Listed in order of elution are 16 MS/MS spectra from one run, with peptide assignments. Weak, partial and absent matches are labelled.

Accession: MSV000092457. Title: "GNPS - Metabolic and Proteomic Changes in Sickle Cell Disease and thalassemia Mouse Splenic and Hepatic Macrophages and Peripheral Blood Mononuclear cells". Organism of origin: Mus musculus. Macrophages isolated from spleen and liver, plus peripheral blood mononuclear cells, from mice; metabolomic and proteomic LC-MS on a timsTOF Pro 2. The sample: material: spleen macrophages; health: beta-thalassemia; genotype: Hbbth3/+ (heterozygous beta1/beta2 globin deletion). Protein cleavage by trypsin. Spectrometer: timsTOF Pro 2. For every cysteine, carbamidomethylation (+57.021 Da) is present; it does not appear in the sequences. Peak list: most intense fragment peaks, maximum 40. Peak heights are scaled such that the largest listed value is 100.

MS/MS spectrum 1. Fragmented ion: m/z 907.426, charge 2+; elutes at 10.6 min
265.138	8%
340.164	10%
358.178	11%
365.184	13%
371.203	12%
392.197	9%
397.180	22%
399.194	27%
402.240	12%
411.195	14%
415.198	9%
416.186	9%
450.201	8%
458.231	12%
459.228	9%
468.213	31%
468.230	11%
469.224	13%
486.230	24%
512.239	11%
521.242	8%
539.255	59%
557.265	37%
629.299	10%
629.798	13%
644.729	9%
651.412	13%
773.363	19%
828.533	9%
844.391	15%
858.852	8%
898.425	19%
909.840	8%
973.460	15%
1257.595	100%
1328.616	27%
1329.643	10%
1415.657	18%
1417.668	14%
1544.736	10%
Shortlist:
1) AAGAGASAPSTQATCNGPPK: 0.90
Interpreted peaks:
a6: 371.203
b6: 399.194
b7-H2O: 468.213
b7: 486.230
b8-H2O: 539.255
b8: 557.265
y12^2: 629.299
y12^2 isotope: 629.798
y7: 773.363
y8: 844.391
parent-H2O^2: 898.425
y12: 1257.595
y13: 1328.616
y14: 1415.657

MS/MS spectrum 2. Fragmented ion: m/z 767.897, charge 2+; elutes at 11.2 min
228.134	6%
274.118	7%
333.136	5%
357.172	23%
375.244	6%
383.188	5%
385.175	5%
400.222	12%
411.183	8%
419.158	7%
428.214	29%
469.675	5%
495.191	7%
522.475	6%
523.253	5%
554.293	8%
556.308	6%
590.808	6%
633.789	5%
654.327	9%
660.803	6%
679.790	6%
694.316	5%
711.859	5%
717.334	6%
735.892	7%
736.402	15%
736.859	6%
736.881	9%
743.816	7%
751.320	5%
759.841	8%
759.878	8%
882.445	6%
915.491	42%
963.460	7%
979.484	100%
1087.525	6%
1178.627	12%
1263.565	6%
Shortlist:
1) LNEAKPSTIATSM[Oxidation]R: 0.90
Interpreted peaks:
b2: 228.134
b3: 357.172
b4-NH3: 411.183
b4: 428.214
y10^2: 554.293
b5: 556.308
y12^2: 654.327
parent-CH4SO^2: 735.892
y8: 882.445
y9-CH4SO: 915.491
y9: 979.484
y11: 1178.627

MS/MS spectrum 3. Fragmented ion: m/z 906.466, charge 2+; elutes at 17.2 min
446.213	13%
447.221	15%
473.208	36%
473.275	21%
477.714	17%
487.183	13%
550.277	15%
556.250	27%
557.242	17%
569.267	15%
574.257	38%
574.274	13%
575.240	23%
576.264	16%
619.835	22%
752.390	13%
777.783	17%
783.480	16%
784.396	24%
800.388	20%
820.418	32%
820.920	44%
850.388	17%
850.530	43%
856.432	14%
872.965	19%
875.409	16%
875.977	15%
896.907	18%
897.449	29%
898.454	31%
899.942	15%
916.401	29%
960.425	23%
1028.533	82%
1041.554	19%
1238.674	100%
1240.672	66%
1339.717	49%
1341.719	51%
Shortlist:
1) TAHYTPLPCGSNPLKR: 0.90
Interpreted peaks:
b4: 473.208
b5-H2O: 556.250
b5: 574.257
y11^2: 619.835
b7: 784.396
y14^2: 820.418
y14^2 isotope: 820.920
parent-H2O^2: 897.449
y9: 1028.533
y11: 1238.674
y12: 1339.717

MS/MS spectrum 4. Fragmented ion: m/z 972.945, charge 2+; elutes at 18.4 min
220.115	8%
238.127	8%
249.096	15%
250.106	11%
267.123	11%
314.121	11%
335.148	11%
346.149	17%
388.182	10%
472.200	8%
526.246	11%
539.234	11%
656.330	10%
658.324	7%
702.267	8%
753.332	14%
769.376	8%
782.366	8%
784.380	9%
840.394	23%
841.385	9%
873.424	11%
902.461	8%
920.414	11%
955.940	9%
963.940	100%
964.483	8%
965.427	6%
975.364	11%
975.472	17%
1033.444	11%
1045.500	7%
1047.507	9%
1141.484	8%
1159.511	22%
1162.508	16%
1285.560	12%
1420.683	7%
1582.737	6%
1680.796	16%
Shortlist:
1) QHPYLFSQCQAIHCR: 0.99
Interpreted peaks:
a2: 238.127
b2-NH3: 249.096
y2: 335.148
b3-NH3: 346.149
y3: 472.200
b4: 526.246
y5: 656.330
b6-NH3: 769.376
y6: 784.380
y13^2: 840.394
b7: 873.424
parent-H2O^2: 963.940
y9-H2O: 1141.484
y9: 1159.511
y12: 1582.737

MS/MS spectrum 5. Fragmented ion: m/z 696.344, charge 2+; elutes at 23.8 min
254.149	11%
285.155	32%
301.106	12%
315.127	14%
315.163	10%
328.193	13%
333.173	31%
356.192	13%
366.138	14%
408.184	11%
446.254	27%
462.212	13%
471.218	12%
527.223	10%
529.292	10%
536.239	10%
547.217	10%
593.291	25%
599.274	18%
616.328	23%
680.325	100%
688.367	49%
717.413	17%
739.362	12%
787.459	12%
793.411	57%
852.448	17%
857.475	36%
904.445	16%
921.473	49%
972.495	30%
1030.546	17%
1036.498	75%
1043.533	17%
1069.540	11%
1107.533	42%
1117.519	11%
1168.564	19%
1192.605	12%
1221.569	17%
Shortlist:
1) GLNADQLSM[Oxidation]LGEK: 0.99
Interpreted peaks:
b3: 285.155
int. ADQ: 315.127
y3-H2O: 315.163
y3: 333.173
b4: 356.192
y4: 446.254
b5: 471.218
y5-CH4SO: 529.292
y5: 593.291
b6: 599.274
y6-CH4SO: 616.328
y6: 680.325
y7: 793.411
y8-NH3: 904.445
y8: 921.473
y9-CH4SO: 972.495
y9: 1036.498
y10-CH4SO: 1043.533
y10: 1107.533
y11: 1221.569

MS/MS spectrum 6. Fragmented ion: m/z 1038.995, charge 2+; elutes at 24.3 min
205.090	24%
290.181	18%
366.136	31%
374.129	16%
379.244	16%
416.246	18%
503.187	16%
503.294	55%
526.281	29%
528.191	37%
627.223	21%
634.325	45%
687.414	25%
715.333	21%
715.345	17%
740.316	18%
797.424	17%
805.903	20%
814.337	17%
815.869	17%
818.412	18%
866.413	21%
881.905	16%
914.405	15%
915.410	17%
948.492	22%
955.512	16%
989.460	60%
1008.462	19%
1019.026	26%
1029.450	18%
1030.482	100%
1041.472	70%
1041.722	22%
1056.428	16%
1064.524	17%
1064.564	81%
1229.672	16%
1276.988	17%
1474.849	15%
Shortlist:
1) VPTVECNNTNTCALSGLAR: 0.90
Interpreted peaks:
y5: 503.294
b5: 526.281
y7: 687.414
b8: 914.405
b8 isotope: 915.410
y9: 948.492
y18^2: 989.460
parent-NH3^2: 1030.482

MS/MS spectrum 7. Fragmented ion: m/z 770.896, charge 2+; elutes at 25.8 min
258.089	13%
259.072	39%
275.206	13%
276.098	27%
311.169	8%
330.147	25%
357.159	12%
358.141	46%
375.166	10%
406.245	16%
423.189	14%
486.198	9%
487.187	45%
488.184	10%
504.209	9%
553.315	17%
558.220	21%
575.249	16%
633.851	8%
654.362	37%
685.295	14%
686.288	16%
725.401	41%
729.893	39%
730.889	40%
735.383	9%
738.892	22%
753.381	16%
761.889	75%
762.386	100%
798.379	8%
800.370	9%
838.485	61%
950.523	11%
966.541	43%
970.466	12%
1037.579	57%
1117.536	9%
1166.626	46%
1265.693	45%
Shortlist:
1) QM[Oxidation]VEAQLATFMKK: 0.99
Interpreted peaks:
b2-H2O: 258.089
b2-NH3: 259.072
y2: 275.206
b2: 276.098
b3-CH4SO: 311.169
b3-H2O: 357.159
b3-NH3: 358.141
b3: 375.166
y3: 406.245
b4-H2O: 486.198
b4-NH3: 487.187
b4: 504.209
y4: 553.315
b5-NH3: 558.220
b5: 575.249
y5: 654.362
b6-H2O: 685.295
b6-NH3: 686.288
y6: 725.401
parent-CH4SO^2: 738.892
parent-H2O^2: 761.889
parent-NH3^2: 762.386
b7-H2O: 798.379
y7: 838.485
y8: 966.541
b9-H2O: 970.466
y9: 1037.579
b10-H2O: 1117.536
y10: 1166.626
y11: 1265.693

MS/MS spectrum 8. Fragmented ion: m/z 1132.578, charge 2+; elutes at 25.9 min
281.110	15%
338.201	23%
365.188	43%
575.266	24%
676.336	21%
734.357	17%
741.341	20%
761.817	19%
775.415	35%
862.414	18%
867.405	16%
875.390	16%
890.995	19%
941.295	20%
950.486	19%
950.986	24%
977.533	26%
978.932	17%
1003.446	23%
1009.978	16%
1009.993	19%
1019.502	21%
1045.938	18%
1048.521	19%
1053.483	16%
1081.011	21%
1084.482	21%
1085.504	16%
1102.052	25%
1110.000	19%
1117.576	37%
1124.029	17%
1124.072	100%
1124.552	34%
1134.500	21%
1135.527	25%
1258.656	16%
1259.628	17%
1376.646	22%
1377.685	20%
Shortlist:
1) VAGHPDVVINNAAGNFISPSER: 0.60
2) another sequence or form: 0.40
Interpreted peaks:
b4: 365.188
b7: 676.336
b8: 775.415
y18^2: 950.486
y18^2 isotope: 950.986
y19-H2O^2: 1009.993
parent-NH3^2: 1124.072
b13: 1258.656
y13: 1376.646

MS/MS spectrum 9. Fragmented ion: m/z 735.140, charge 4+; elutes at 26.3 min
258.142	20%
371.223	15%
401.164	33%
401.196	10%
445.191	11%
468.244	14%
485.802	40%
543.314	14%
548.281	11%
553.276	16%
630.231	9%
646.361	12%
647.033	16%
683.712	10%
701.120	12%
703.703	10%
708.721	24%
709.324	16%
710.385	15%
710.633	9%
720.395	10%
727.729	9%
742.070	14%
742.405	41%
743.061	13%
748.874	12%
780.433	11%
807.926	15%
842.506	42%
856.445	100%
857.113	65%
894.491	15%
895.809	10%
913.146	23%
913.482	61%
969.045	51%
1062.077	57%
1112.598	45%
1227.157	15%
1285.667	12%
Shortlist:
1) TVGIDDLTGEPLIQREDDKPETVIKR: 0.90
Interpreted peaks:
b3: 258.142
b4: 371.223
int. GIDD: 401.164
int. DDLT: 445.191
b5-H2O: 468.244
y8^2: 485.802
y9^2: 543.314
y16^3: 646.361
y19^3: 742.070
y7: 842.506
y22^3: 856.445
y24^3: 913.146
y24^3 isotope: 913.482
y16^2: 969.045
y18^2: 1062.077
y19^2: 1112.598

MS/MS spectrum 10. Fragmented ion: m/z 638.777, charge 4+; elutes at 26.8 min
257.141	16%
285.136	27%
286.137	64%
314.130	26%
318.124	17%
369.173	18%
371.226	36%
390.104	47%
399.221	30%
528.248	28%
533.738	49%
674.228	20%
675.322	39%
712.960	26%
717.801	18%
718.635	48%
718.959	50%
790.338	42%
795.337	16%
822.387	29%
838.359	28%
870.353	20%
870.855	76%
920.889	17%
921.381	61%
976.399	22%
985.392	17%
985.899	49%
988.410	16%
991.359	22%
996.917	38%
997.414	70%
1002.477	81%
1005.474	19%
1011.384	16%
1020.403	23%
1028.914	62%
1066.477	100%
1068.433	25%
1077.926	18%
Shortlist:
1) VGELPSETCNDFHPM[Oxidation]FFTHDR: 0.99
Interpreted peaks:
int. FH: 285.136
b3: 286.137
a4: 371.226
int. CND: 390.104
b4: 399.221
y4: 528.248
y8^2: 533.738
y5: 675.322
y17^3: 718.635
y12^2: 790.338
y6: 822.387
y13-CH4SO^2: 838.359
y13^2: 870.353
y14^2: 920.889
y15-H2O^2: 976.399
y15^2: 985.392
y16-CH4SO^2: 996.917
y16-CH4SO^2 isotope: 997.414
y8-CH4SO: 1002.477
y16-NH3^2: 1020.403
y16^2: 1028.914
y8: 1066.477
y17-H2O^2: 1068.433

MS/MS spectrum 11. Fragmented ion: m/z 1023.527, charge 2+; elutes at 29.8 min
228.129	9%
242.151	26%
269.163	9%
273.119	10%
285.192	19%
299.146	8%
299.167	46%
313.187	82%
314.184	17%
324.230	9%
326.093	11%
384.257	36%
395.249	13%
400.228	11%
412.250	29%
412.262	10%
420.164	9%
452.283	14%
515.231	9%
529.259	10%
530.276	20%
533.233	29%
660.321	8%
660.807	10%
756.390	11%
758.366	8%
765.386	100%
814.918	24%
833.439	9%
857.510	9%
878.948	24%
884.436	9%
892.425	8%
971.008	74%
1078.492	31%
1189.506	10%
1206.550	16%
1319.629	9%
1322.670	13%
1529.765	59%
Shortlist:
1) TDGLVSLLTTSKDADEPQR: 0.60
2) another sequence or form: 0.40
Interpreted peaks:
y3: 400.228
b16-H2O^2: 814.918

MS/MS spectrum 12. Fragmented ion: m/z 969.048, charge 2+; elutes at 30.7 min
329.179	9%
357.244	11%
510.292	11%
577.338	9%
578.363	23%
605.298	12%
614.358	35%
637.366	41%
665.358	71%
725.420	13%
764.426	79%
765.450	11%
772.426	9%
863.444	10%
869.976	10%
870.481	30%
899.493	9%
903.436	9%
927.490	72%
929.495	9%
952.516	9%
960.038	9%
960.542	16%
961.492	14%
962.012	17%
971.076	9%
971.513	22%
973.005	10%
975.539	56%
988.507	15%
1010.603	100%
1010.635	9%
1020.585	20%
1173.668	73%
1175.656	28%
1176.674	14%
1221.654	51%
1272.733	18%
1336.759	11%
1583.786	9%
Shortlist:
1) VVLSEHVYPVSLPAASLR: 0.90
Interpreted peaks:
b5-H2O: 510.292
y6: 614.358
a6: 637.366
b6: 665.358
b7: 764.426
y16^2: 869.976
a8: 899.493
b8: 927.490
parent-H2O^2: 960.038
parent-NH3^2: 960.542
y10: 1010.603
y11: 1173.668
y12: 1272.733

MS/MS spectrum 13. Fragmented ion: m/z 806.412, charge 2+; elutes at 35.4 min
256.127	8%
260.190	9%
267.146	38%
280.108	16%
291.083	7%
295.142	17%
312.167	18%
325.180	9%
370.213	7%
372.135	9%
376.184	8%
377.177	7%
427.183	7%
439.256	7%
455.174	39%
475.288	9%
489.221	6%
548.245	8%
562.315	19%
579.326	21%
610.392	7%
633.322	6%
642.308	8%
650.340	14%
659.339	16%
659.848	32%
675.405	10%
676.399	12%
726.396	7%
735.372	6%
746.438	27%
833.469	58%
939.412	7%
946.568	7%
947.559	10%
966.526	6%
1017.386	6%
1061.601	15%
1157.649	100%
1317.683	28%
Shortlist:
1) FFCPNLSAISTNLK: 0.99
Interpreted peaks:
a2: 267.146
b2: 295.142
int. CPN: 372.135
a3: 427.183
b3: 455.174
y4: 475.288
y5: 562.315
y11^2: 579.326
y12-H2O^2: 650.340
y12^2: 659.339
y6: 675.405
y7: 746.438
y8: 833.469
y9: 946.568
y11: 1157.649
y12: 1317.683

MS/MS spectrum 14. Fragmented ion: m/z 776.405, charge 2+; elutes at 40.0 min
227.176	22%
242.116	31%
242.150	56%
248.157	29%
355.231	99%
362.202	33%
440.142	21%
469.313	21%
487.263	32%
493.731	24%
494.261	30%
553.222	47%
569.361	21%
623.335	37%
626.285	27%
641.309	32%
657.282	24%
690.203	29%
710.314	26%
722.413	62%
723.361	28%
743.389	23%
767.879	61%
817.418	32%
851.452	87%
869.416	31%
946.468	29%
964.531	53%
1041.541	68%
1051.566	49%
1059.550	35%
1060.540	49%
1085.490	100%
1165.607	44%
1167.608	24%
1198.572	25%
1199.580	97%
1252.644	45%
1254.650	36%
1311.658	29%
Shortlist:
1) ADLSNSIEVLESFK: 0.99
Interpreted peaks:
y5: 623.335
y6: 722.413
parent-NH3^2: 767.879
y7: 851.452
y8: 964.531
y9: 1051.566
y10: 1165.607
y11: 1252.644

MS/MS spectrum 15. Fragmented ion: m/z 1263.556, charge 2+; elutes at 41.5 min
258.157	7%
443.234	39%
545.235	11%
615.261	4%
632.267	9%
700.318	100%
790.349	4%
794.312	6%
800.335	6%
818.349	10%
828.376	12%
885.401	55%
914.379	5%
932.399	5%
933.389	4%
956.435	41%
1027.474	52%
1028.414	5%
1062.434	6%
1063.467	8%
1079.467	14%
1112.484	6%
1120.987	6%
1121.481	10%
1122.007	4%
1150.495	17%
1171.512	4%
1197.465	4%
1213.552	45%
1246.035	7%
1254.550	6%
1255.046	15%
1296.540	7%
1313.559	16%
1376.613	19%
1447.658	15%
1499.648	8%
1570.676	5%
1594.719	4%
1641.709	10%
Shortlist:
1) WVDGSSWNFAYWAAGQPCPGGGR: 0.99
Interpreted peaks:
a2: 258.157
y5: 443.234
b5: 545.235
b6: 632.267
y7: 700.318
a7: 790.349
b7-H2O: 800.335
b7: 818.349
y8: 828.376
y9: 885.401
b8-H2O: 914.379
b8: 932.399
y10: 956.435
y11: 1027.474
b9-NH3: 1062.434
y20^2: 1063.467
b9: 1079.467
y21^2: 1120.987
y21^2 isotope: 1121.481
b10: 1150.495
y12: 1213.552
parent-H2O^2: 1254.550
parent-NH3^2: 1255.046
b11-NH3: 1296.540
b11: 1313.559
y13: 1376.613
y14: 1447.658
b12: 1499.648
b13: 1570.676
y15: 1594.719
b14: 1641.709

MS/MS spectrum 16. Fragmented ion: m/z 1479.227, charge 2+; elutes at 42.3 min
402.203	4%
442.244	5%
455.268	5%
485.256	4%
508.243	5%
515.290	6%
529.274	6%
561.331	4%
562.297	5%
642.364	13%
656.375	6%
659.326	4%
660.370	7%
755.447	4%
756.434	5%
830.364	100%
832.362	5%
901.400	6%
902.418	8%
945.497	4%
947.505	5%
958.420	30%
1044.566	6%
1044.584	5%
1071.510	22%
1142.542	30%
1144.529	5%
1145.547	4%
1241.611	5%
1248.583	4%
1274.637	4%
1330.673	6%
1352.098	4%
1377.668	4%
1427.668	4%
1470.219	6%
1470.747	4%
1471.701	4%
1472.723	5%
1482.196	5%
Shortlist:
1) FGAALTVLGDVNGDSLADVAIGAPGEEENR: 0.90
Interpreted peaks:
b5-H2O: 442.244
b7-H2O: 642.364
b7: 660.370
b8-H2O: 755.447
y7: 830.364
y8: 901.400
b10: 945.497
y9: 958.420
b11: 1044.566
y10: 1071.510
y11: 1142.542
y12: 1241.611
b14: 1330.673
y14: 1427.668
parent-H2O^2: 1470.219